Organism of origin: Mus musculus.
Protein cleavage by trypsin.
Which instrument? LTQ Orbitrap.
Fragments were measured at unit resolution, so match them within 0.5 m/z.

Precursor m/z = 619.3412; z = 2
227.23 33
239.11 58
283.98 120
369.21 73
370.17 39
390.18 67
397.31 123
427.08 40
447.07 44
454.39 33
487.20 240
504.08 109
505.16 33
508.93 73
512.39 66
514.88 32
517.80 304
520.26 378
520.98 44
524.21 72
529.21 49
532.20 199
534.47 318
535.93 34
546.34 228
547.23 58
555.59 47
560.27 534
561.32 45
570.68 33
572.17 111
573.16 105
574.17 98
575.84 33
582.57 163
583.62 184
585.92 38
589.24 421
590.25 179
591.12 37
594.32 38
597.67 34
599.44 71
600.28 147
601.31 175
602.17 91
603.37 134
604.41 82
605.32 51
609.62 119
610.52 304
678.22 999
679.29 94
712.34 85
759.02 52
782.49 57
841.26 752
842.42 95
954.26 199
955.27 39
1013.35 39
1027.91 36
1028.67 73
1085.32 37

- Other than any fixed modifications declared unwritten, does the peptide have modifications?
  Reportable modification: yes; carbamidomethylation on C10 and a heavy SILAC label on K12.

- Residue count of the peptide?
  Residue count: 12.

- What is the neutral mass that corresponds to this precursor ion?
  1236.668 Da, which is the difference m/z − 1.00728 multiplied by 2.

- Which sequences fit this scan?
  GILLYGPPGC[Carbamidomethyl]GK[Label:13C(6)] (99%)

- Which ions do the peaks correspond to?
  427.08 -> y4; 524.21 -> y5; 678.22 -> y7; 841.26 -> y8; 954.26 -> y9; 534.47 -> y10++; 283.98 -> b3; 397.31 -> b4; 560.27 -> b5; 1085.32 -> b11; 369.21 -> a4; 532.20 -> a5; 610.52 -> precursor-H2O++; 561.32 -> b5 isotope; 679.29 -> y7 isotope; 842.42 -> y8 isotope; 955.27 -> y9 isotope

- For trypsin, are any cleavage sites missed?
  The peptide contains none.

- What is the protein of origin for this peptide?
  Vesicle-fusing ATPase (Nsf, P46460), residues 255 to 266.

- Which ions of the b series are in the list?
  b3, b4, b5 and b11.

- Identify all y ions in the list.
  y4, y5, y7, y8, y9 and y10.